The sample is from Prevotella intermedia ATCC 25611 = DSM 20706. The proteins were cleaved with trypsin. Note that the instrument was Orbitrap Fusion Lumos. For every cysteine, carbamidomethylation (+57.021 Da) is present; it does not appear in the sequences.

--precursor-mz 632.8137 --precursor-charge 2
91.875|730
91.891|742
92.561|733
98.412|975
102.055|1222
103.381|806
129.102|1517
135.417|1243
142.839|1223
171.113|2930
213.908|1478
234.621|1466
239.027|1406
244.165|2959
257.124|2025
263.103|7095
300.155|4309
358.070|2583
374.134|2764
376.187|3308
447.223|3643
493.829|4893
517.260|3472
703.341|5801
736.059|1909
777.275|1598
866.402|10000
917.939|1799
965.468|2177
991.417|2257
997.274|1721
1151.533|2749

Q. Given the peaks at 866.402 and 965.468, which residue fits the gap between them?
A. The spacing comes out at 99.066. That corresponds to valine (V), residue mass 99.068.

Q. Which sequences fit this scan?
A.
* LGEVYWGDTPK (confidence 99%)

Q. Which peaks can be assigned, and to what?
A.
| m/z | ion |
|---|---|
| 866.402 | y(7) |
| 703.341 | y(6) |
| 300.155 | b(3) |
| 517.260 | y(5) |
| 244.165 | y(2) |
| 171.113 | b(2) |
| 1151.533 | y(10) |
| 965.468 | y(8) |
| 129.102 | y(1)-18 |
| 102.055 | imm. E |